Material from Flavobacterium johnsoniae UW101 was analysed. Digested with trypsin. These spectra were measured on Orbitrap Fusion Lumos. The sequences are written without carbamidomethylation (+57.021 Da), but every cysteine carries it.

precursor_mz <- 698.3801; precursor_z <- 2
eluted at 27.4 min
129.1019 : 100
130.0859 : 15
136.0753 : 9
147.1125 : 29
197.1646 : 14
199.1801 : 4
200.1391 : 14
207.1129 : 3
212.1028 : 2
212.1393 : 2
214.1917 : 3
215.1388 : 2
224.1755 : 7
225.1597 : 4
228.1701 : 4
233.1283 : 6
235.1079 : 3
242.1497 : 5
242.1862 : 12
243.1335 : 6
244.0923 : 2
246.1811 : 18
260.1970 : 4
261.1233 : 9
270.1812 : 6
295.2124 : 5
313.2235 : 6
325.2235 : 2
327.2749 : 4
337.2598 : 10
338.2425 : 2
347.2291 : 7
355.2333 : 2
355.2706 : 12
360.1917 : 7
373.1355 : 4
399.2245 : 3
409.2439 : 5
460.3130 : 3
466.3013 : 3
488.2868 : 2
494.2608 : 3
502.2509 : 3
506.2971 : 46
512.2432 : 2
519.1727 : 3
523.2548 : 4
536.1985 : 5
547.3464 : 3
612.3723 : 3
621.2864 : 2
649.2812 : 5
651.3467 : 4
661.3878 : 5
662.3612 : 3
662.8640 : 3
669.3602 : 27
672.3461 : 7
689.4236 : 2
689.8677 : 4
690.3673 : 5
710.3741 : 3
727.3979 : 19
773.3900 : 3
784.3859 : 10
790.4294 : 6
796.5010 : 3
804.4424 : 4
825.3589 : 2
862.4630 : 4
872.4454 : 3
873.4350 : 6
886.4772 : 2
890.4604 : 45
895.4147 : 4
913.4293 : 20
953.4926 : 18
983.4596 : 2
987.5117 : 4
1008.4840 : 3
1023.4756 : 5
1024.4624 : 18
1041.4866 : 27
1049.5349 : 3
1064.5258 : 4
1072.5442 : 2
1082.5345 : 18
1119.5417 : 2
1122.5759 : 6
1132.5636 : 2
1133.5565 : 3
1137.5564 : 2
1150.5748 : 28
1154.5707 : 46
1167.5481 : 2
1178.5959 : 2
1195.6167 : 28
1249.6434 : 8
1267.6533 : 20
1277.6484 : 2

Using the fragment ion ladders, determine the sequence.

The 2+ precursor ion, m/z 698.3801, has neutral mass 1394.746 Da.

y ladder, read from the C-terminal end, beginning with water plus a proton (19.018):
y1 147.1125: +128.0947 = K
y2 246.1811: +99.0686 = V
y3 409.2439: +163.0628 = Y
y4 506.2971: +97.0532 = P
y5 669.3602: +163.0631 = Y
y6 784.3859: +115.0257 = D
y7 913.4293: +129.0434 = E
y8 1041.4866: +128.0573 = Q
y9 1154.5707: +113.0841 = L/I
y10 1267.6533: +113.0826 = L/I
MH+ - last y ion: 128.10 = K

b series from the N-terminal end, starting value H+ (1.007):
b2 242.1862: +241.1789 = tentatively K + L/I, order unknown
b3 355.2706: +113.0844 = L/I
b5 612.3723: +257.1017 = tentatively A + W, or C(+57.02) + P, or E + Q, order unknown
b6 727.3979: +115.0256 = D
b7 890.4604: +163.0625 = Y
b8 987.5117: +97.0513 = P
b9 1150.5748: +163.0631 = Y
b10 1249.6434: +99.0686 = V
MH+ minus water minus the last b ion: 128.10 = K

Spectrum assigned to KLIQEDYPYVK (calc. 1394.745 Da). Telling L from I takes more than these masses.

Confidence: 0.99
Fragment ions:
129.1019,y1-H2O
130.0859,y1-NH3
136.0753,imm Y
147.1125,y1
214.1917,a2
224.1755,b2-H2O
225.1597,b2-NH3
228.1701,y2-H2O
233.1283,YP-CO internal
242.1497,IQ internal
242.1862,b2
246.1811,y2
261.1233,YP internal
327.2749,a3
337.2598,b3-H2O
338.2425,b3-NH3
355.2333,LIQ internal
355.2706,b3
360.1917,PYV internal
373.1355,QED internal
409.2439,y3
466.3013,b4-NH3
488.2868,y4-H2O
494.2608,b8^2+
506.2971,y4
512.2432,y8-H2O^2+
523.2548,YPYV internal
536.1985,QEDY internal
612.3723,b5
669.3602,y5
689.8677,precursor-NH3^2+
690.3673,precursor-NH3^2+ isotope
710.3741,b6-NH3
727.3979,b6
784.3859,y6
862.4630,a7
872.4454,b7-H2O
873.4350,b7-NH3
890.4604,b7
895.4147,y7-H2O
913.4293,y7
987.5117,b8
1023.4756,y8-H2O
1024.4624,y8-NH3
1041.4866,y8
1122.5759,a9
1132.5636,b9-H2O
1133.5565,b9-NH3
1150.5748,b9
1154.5707,y9
1249.6434,b10
1267.6533,y10
Probably co-isolated: AKLEYENSLSLK, 2+, precursor 697.88. Ions: b2 200.1391, y2 260.1970, b3 313.2235, y3 347.2291, y4 460.3130, y5 547.3464, y6 661.3878, y7 790.4294, y8 953.4926, y9 1082.5345, y10 1195.6167